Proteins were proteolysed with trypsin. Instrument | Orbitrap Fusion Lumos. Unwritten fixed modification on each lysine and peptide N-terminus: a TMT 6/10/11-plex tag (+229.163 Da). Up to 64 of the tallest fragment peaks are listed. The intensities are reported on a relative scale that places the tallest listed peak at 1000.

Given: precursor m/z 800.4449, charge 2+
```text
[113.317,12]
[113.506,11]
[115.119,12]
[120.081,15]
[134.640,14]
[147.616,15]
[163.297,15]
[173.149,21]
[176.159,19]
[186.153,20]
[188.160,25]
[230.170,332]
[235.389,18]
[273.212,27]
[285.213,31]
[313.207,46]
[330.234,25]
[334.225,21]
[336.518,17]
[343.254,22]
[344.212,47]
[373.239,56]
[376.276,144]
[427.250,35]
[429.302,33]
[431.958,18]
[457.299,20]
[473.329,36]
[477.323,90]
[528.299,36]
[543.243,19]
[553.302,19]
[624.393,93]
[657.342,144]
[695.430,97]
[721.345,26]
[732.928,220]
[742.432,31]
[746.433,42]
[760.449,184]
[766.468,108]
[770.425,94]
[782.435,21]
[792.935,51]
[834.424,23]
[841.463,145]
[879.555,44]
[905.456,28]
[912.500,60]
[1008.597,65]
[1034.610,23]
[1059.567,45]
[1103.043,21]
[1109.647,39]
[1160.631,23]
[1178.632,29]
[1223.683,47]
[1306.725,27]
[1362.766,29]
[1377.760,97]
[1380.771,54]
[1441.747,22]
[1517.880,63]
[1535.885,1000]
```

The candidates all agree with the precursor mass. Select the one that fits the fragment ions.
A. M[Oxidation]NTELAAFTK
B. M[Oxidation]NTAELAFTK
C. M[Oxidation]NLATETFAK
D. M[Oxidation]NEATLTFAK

Which one? A, M[Oxidation]NTELAAFTK. b and y ions matched: 12 for A, 8 for B, 5 for C and 5 for D.

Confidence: 0.99
Fragment assignments:
y1 +K	376.276
y2 +T	477.323
y3 +F	624.393
y4 +A	695.430
y5 +A	766.468
y6 +L	879.555
y7 +E	1008.597
y8 +T	1109.647
y9 +N	1223.683
b4	721.345
b5 +L	834.424
b6 +A	905.456
b2-CH4SO	427.250
b3-CH4SO	528.299
b4-CH4SO	657.342
b5-CH4SO	770.425
b6-CH4SO	841.463
b7-CH4SO	912.500
b8-CH4SO	1059.567
Imm-F	120.081
whole tag	230.170